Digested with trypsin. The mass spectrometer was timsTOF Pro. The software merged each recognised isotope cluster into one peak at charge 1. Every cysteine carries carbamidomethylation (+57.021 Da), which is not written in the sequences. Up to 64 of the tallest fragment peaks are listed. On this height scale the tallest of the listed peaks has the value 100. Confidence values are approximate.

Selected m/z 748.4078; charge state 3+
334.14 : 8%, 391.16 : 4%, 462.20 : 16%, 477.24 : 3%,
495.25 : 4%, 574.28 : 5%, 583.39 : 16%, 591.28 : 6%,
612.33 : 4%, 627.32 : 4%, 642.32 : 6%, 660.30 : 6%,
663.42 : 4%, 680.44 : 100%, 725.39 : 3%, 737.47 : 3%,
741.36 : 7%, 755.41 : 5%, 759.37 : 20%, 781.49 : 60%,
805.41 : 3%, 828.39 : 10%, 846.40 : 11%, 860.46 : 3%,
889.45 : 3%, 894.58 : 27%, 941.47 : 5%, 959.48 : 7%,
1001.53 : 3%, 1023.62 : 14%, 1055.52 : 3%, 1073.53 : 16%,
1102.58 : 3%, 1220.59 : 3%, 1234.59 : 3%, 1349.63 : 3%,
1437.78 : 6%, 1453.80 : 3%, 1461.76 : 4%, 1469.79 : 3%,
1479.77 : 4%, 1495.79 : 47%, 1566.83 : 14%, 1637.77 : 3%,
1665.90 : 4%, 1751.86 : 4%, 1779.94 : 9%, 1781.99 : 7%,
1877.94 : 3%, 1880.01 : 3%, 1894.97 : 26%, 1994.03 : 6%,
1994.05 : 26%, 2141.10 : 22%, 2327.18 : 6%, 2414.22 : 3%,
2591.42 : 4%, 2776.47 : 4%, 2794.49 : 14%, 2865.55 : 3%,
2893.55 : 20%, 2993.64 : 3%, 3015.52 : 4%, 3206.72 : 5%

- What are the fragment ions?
  y5	583.39
y6 +P	680.44
y7 +T	781.49
y8 +I	894.58
y9 +E	1023.62
b3 +M(ox)SV	334.14
b4 +Q	462.20
b6 +PT	660.30
b7 +V	759.37
b8 +S	846.40
b9 +L	959.48
b11 +GG	1073.53
b12 +F	1220.59
b13 +E	1349.63
y6-NH3	663.42
b5-CH4SO	495.25
b7-H2O	741.36
b8-H2O	828.39
b9-H2O	941.47
b11-H2O	1055.52
internal GGFE	391.16

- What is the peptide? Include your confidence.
  M(ox)SVQPTVSLGGFEITPPVVLR
Conf.: 99%

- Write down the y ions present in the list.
  y5, y6, y7, y8 and y9.

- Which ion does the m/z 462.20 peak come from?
  The ion b4 accounts for m/z 462.20: the first 4 residues (MSVQ), charge 1+.

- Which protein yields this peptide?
  Nucleophosmin (Npm1, Q61937), residues 81 to 101.